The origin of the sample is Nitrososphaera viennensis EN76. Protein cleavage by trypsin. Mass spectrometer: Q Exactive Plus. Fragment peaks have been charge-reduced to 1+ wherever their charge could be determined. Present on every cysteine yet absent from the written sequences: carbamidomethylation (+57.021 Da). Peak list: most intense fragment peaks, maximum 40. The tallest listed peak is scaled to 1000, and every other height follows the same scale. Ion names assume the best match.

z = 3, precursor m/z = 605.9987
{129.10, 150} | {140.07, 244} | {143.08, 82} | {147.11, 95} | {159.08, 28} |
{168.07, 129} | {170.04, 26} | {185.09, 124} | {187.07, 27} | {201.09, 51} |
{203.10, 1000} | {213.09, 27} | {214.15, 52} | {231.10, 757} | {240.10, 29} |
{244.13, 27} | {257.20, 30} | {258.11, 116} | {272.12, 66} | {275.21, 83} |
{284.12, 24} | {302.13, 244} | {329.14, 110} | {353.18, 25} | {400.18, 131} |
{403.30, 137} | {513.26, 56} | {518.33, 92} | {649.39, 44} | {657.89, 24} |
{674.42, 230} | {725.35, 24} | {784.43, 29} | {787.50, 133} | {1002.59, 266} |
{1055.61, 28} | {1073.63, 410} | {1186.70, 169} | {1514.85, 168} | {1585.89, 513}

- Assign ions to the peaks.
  [(147.11, "y1 +K"), (275.21, "y2 +K"), (403.30, "y3 +K"), (518.33, "y4 +D"), (674.42, "y6 +GV"), (787.50, "y7 +L"), (1002.59, "y9 +SQ"), (1073.63, "y10 +A"), (1186.70, "y11 +I"), (657.89, "y12++ +Q"), (1514.85, "y14 +AE"), (1585.89, "y15 +A"), (231.10, "b2 +TE"), (302.13, "b3 +A"), (129.10, "y1-H2O"), (257.20, "y2-H2O"), (1055.61, "y10-H2O"), (213.09, "b2-H2O"), (284.12, "b3-H2O"), (725.35, "b7-H2O"), (203.10, "a2"), (143.08, "int. AA"), (159.08, "int. AS"), (201.09, "int. EA"), (240.10, "int. EQ-H2O"), (244.13, "int. DK"), (258.11, "int. EQ"), (272.12, "int. EAA"), (329.14, "int. AEQ"), (400.18, "int. AAEQ")]

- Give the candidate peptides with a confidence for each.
  TEAAEQIASQLGVDKKK 99%

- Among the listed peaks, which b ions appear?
  b2 and b3.

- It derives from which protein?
  30S ribosomal protein S24e (rps24e, A0A060HRP0), residues 36 to 52.

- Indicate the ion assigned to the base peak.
  You are looking at a2 at m/z 203.10, which corresponds to the first 2 residues (TE), charge 1+, minus CO.